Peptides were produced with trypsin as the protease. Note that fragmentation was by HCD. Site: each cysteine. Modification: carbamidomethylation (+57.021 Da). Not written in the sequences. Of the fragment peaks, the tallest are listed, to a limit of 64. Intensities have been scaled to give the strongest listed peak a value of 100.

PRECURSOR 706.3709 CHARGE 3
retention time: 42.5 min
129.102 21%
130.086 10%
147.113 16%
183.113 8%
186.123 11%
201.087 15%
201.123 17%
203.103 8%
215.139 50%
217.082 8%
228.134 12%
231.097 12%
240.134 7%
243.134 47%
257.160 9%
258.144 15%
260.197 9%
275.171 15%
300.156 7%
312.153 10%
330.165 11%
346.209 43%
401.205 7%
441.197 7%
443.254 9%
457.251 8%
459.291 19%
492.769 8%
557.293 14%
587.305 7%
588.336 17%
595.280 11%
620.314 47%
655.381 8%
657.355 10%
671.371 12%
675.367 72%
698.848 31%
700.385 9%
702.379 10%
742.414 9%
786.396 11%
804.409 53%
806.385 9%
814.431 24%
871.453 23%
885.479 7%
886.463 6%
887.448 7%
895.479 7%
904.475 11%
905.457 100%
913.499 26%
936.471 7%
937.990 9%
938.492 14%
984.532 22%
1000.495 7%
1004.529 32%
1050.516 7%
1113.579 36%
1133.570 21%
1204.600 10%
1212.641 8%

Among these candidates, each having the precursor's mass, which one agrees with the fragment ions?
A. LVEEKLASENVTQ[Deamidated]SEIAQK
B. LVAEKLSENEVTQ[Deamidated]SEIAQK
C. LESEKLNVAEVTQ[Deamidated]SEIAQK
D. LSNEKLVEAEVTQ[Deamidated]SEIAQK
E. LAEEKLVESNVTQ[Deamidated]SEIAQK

LESEKLNVAEVTQ[Deamidated]SEIAQK, choice C.

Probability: 99%
Peaks accounted for:
147.113  y1
275.171  y2
346.209  y3
459.291  y4
588.336  y5
675.367  y6
804.409  y7
905.457  y8
1004.529  y9
1133.570  y10
1204.600  y11
937.990  y17^2+
243.134  b2
330.165  b3
587.305  b5
700.385  b6
814.431  b7
913.499  b8
457.251  b8^2+
984.532  b9
492.769  b9^2+
1113.579  b10
557.293  b10^2+
1212.641  b11
657.355  b12^2+
129.102  y1-H2O
130.086  y1-NH3
257.160  y2-H2O
258.144  y2-NH3
786.396  y7-H2O
887.448  y8-H2O
312.153  b3-H2O
441.197  b4-H2O
895.479  b8-H2O
215.139  a2
183.113  internal VT-H2O
201.087  internal AE
201.123  internal VT
203.103  internal TQ[Deamidated]-CO
217.082  internal ES
228.134  internal LN
231.097  internal TQ[Deamidated]
300.156  internal VAE
401.205  internal AEVT
938.492  y17^2+ isotope